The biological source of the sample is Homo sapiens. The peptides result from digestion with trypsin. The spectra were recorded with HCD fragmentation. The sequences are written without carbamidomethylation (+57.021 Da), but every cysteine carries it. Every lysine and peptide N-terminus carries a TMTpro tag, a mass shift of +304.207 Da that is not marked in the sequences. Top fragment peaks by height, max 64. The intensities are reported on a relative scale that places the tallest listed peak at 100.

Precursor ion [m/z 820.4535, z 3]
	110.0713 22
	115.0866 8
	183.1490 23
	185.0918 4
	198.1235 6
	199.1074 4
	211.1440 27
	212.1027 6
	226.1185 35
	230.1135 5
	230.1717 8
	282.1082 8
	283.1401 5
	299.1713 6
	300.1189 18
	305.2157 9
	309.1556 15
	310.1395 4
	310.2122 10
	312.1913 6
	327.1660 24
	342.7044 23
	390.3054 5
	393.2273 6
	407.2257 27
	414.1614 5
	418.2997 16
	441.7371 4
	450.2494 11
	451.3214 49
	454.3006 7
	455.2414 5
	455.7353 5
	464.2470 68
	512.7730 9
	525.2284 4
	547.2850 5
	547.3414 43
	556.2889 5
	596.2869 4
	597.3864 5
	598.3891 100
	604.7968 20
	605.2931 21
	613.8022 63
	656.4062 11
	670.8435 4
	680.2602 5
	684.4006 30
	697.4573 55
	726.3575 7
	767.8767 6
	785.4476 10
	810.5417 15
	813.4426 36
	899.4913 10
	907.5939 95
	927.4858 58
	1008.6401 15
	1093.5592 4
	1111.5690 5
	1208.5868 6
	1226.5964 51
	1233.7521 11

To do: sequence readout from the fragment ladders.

With m/z 820.4535 and charge 3+, the precursor has a neutral mass of 2458.339 Da.

The y-ion series, read from the C-terminus, with a start of 19.018 (water plus a proton):
y1 451.3214: +432.3036 = K(+304.21)
y2 598.3891: +147.0677 = F
y3 697.4573: +99.0682 = V
y4 810.5417: +113.0844 = L/I
y5 907.5939: +97.0522 = P
y6 1008.6401: +101.0462 = T
y8 1233.7521: +225.1120 = a gap consistent with P + Q
The last y ion falls 1225.59 short of MH+, which corresponds to a gap, not read here

Starting from a proton (1.007), the b series reads from the N-terminus:
b1 418.2997: +417.2924 = L/I with the terminal +304.21
b2 547.3414: +129.0417 = E
b3 684.4006: +137.0592 = H
b4 813.4426: +129.0420 = E
b5 927.4858: +114.0432 = N
b7 1111.5690: +184.0832 = a gap consistent with P + S
b8 1226.5964: +115.0274 = D

These singly charged ions give only part of the sequence: LEHEN(184.0832 Da)D(225.1120 Da)TPLVFK. L is written for L/I.

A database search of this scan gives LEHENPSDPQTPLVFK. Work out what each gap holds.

The gap of 184.0832 is PS, calculated 184.085.
The gap of 225.1120 is PQ, calculated 225.111.
Whole peptide: calculated 2458.335 Da, measured 2458.339.

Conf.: firm, 99%
Assignments: immonium H at 110.0713, int PL-CO at 183.1490, int PS at 185.0918, int PQ-CO at 198.1235, int TP at 199.1074, int PL at 211.1440, int NP at 212.1027, int PQ at 226.1185, int QT at 230.1135, int PSD-H2O at 282.1082, int PSD at 300.1189, tag ion at 305.2157, int PQT-H2O at 309.1556, int PLV at 310.2122, int TPL at 312.1913, int PQT at 327.1660, b3++ at 342.7044, a1+ at 390.3054, b4++ at 407.2257, int NPSD at 414.1614, b1+ at 418.2997, y1+ at 451.3214, y5++ at 454.3006, b5-H2O++ at 455.2414, b5-NH3++ at 455.7353, b5++ at 464.2470, b6++ at 512.7730, int PSDPQ at 525.2284, b7-H2O++ at 547.2850, b2+ at 547.3414, b7++ at 556.2889, y2+ at 598.3891, b8-H2O++ at 604.7968, b8-NH3++ at 605.2931, b8++ at 613.8022, a3+ at 656.4062, b3+ at 684.4006, y3+ at 697.4573, b10++ at 726.3575, b11-H2O++ at 767.8767, a4+ at 785.4476, y4+ at 810.5417, b4+ at 813.4426, a5+ at 899.4913, y5+ at 907.5939, b5+ at 927.4858, y6+ at 1008.6401, b7-H2O+ at 1093.5592, b7+ at 1111.5690, b8-H2O+ at 1208.5868, b8+ at 1226.5964, y8+ at 1233.7521